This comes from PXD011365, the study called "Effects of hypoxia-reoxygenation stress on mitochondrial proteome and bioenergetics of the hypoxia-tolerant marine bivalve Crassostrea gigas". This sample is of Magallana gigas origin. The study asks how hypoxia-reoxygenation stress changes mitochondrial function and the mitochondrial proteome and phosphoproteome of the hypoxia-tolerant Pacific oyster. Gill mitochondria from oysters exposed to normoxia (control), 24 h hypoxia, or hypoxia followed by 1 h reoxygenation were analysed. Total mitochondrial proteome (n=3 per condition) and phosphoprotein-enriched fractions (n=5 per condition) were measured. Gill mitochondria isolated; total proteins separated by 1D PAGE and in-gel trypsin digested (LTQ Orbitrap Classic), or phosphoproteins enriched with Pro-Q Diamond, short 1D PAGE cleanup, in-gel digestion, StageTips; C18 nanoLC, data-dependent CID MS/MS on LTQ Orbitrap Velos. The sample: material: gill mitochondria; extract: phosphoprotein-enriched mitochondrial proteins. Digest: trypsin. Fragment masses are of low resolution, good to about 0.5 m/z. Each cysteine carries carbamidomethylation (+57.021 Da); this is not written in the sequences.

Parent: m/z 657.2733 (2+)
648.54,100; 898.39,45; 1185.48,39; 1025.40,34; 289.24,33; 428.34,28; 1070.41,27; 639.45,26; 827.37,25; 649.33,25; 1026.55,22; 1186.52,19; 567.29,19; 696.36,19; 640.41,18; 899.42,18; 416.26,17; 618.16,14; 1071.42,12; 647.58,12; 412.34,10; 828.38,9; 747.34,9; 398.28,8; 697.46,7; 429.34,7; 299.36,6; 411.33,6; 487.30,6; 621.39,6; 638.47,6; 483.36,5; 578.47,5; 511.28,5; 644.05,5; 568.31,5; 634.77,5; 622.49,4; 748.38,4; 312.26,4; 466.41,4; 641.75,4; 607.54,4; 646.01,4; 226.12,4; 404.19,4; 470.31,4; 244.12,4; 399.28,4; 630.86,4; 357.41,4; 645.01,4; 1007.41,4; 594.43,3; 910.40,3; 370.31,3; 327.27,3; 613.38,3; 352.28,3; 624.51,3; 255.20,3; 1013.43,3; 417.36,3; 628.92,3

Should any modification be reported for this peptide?
No modification to report.

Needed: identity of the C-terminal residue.
R (arginine).

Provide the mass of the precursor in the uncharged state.
It is 1312.532 Da, since (m/z − 1.00728) × 2 gives that value.

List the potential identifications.
KDGDAMEYDGGR, 99%

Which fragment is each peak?
  226.12 b2-H2O
  244.12 b2
  289.24 y3
  398.28 b4-H2O
  404.19 y4
  416.26 b4
  417.36 b4+i
  470.31 b5-NH3
  487.30 b5
  567.29 y5
  568.31 y5+i
  618.16 b6
  648.54 prec-H2O²⁺
  696.36 y6
  697.46 y6+i
  747.34 b7
  748.38 b7+i
  827.37 y7
  828.38 y7+i
  898.39 y8
  899.42 y8+i
  910.40 b8
  1007.41 b9-H2O
  1013.43 y9
  1025.40 b9
  1026.55 b9+i
  1070.41 y10
  1071.42 y10+i
  1185.48 y11
  1186.52 y11+i

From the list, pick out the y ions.
y3, y4, y5, y6, y7, y8, y9, y10 and y11.